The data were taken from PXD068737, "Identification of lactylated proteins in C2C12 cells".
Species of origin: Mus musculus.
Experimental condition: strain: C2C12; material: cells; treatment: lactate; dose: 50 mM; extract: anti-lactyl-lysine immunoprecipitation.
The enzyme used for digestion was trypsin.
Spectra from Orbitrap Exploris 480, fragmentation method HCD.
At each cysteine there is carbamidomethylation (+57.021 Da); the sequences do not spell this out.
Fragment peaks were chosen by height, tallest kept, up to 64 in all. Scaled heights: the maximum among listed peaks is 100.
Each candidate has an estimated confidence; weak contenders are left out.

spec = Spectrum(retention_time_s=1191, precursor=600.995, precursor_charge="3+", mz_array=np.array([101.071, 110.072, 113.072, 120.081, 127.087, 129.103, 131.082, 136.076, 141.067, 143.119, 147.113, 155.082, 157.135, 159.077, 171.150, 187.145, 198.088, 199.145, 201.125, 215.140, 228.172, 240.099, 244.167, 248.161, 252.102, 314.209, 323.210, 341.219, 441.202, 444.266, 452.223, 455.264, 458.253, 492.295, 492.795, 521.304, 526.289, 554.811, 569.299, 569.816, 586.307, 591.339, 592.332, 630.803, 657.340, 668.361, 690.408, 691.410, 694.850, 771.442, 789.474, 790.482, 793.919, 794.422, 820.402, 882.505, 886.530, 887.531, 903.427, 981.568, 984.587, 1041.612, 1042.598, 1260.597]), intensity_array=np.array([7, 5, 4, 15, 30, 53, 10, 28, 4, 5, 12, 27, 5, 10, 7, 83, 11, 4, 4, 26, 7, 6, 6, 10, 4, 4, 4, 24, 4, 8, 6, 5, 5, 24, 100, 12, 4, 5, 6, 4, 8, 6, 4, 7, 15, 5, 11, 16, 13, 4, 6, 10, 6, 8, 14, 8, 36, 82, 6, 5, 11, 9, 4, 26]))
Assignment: TLVVKPEDVYAMNPPK
Certainty: 99%
Mods: none
Intensity explained: 39%
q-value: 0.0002
Source protein: Myosin-3 (Myh3, P13541)
Species: Mus musculus
Order not fixed by the main ion series: T1-L2, P6-D8
Peak annotations: 147.113 [y1], 244.167 [y2], 341.219 [y3], 455.264 [y4], 586.307 [y5], 657.340 [y6], 820.402 [y7], 1260.597 [y11], 630.803 [y11 2+], 694.850 [y12 2+], 793.919 [y14 2+], 215.140 [b2], 314.209 [b3], 882.505 [b8], 981.568 [b9], 129.103 [y1-H2O], 323.210 [y3-H2O], 187.145 [a2], 441.202 [internal PEDV], 136.076 [immonium Y], 794.422 [y14 2+ isotope]